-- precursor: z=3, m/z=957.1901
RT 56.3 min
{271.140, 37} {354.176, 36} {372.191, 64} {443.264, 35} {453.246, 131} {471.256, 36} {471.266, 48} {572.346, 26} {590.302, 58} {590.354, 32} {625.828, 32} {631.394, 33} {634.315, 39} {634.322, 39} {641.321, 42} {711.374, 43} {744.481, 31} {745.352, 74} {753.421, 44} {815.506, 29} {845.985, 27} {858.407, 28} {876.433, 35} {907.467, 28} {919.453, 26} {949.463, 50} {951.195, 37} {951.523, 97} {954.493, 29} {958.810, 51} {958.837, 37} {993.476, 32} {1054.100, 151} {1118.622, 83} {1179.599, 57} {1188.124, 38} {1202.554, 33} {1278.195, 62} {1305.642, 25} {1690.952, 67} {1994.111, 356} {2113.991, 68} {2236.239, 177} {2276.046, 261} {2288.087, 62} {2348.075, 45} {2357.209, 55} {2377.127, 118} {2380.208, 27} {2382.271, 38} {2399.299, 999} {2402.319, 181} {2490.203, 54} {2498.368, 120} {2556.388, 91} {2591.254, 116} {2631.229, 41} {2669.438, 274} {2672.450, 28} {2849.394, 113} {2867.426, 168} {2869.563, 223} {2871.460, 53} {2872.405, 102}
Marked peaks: 1179.599 -> y12, 590.302 -> y12++, 625.828 -> y13++ +A, 1994.111 -> y20, 1054.100 -> y21++ +I, 2236.239 -> y22 +E, 1118.622 -> y22++, 2399.299 -> y23 +Y, 2498.368 -> y24 +V, 1278.195 -> y25++ +G, 2669.438 -> y26 +N, 372.191 -> b4, 471.256 -> b5 +V, 634.322 -> b6 +Y, 1690.952 -> b16, 845.985 -> b16++, 2382.271 -> y23-NH3, 354.176 -> b4-H2O, 453.246 -> b5-H2O, 745.352 -> b7-H2O, 443.264 -> a5, 951.195 -> precursor-H2O+++, 951.523 -> precursor-NH3+++, 2869.563 -> precursor, 271.140 -> int VNG, 631.394 -> int PVVVHV
Best match: TVNGVYEIPVVVHVIAPTGASLGTAYNK
Estimated confidence: 90%
Error: +3.5 ppm
Share of listed intensity explained: 59%
Bonds covered: 9 of 27
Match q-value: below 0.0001
Observed mass: 2868.548 Da

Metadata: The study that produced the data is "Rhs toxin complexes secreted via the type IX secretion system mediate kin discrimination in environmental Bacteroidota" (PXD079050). The specimen is from Chryseobacterium nematophagum. Proteolysis was carried out with trypsin. Instrument used: timsTOF HT.